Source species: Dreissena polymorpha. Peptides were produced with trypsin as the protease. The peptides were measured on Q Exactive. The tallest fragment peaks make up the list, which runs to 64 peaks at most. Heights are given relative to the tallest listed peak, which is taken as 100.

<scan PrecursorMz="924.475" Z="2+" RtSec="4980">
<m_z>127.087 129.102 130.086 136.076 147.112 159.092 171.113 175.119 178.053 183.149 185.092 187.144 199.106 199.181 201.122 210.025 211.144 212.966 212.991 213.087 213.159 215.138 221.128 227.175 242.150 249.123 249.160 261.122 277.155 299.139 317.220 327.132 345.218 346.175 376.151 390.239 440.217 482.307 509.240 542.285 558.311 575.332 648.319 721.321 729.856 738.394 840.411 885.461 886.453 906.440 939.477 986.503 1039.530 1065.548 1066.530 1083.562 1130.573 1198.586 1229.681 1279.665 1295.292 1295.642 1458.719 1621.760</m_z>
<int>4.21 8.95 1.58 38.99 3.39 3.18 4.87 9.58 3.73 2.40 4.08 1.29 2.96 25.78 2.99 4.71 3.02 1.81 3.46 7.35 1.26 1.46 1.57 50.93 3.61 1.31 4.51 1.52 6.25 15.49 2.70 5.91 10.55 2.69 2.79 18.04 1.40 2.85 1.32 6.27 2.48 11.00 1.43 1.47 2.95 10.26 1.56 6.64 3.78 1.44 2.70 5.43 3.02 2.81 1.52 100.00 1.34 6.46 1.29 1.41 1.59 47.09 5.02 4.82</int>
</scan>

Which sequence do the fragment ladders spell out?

The precursor ion (m/z 924.475, charge 2+) has a neutral mass of 1846.935 Da.

y series, C-terminal residue first, counted from water plus a proton (19.018):
y1 175.119: +156.101 = R
y ion 575.332: +400.213 = a gap, left open
y ion 738.394: +163.062 = Y
y ion 885.461: +147.067 = F
y ion 986.503: +101.042 = T
y ion 1083.562: +97.059 = P
y ion 1198.586: +115.024 = D
y ion 1295.642: +97.056 = P
y ion 1458.719: +163.077 = Y
From: last y ion; to: whole peptide (MH+); difference: 389.22 = a gap, left open

For the b series, read from the N-terminus and start from a proton (1.007):
b2 227.175: +226.168 = perhaps L/I + L/I
b3 390.239: +163.064 = Y

The steps fix <226.168>YYPDPTFY<400.213>R, where a mass stands for residues that they leave open.

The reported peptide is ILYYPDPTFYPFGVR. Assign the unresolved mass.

Gap 226.168 -> IL (226.168)
Gap 400.213 -> PFGV (400.211)
Whole peptide: calculated 1846.929 Da, measured 1846.935.

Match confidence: confident
Matched peaks: 175.119: y1; 575.332: y5; 738.394: y6; 885.461: y7; 986.503: y8; 1083.562: y9; 542.285: y9^2+; 1198.586: y10; 1295.642: y11; 648.319: y11^2+; 1458.719: y12; 729.856: y12^2+; 1621.760: y13; 227.175: b2; 390.239: b3; 1065.548: y9-H2O; 1066.530: y9-NH3; 199.181: a2; 171.113: internal PT-CO; 185.092: internal PD-CO; 199.106: internal PT; 213.087: internal PD; 221.128: internal TF-CO; 249.123: internal TF; 249.160: internal LY-CO; 261.122: internal YP; 277.155: internal LY; 299.139: internal YY-CO; 327.132: internal YY; 346.175: internal PTF; 376.151: internal YPD; 440.217: internal LYY; 509.240: internal PTFY; 721.321: internal PDPTFY; 136.076: Y immonium